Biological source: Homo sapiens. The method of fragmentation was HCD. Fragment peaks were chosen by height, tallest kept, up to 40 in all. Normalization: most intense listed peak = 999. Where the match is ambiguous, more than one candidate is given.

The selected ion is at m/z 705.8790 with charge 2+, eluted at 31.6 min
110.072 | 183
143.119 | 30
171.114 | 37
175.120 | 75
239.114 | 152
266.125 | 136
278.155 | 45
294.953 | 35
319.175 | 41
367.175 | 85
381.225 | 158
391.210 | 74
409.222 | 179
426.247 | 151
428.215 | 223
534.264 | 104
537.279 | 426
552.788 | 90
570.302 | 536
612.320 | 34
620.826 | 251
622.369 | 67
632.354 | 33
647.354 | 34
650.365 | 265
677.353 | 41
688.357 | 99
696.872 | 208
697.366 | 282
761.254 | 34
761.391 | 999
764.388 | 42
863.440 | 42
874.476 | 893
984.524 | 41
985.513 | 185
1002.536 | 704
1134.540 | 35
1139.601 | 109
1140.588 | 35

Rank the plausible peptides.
{"GLTHQLGGLSQGSR": "99%"}

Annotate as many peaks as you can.
H immonium 110.07
a2 143.12
b2 171.11
y1 175.12
int TH 239.11
int HQ 266.13
y3 319.18
int THQ 367.18
a4 381.23
b4-H2O 391.21
b4 409.22
y5 534.26
b5 537.28
y11²⁺ 570.30
y12-NH3²⁺ 612.32
y12²⁺ 620.83
a6 622.37
b6-H2O 632.35
y6 647.35
b6 650.37
precursor-H2O²⁺ 696.87
precursor-NH3²⁺ 697.37
y8 761.39
y9 874.48
y10-H2O 984.52
y10-NH3 985.51
y10 1002.54
y11 1139.60

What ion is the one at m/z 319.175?
m/z 319.175 is identified as y3, representing the last 3 residues (GSR), charge 1+.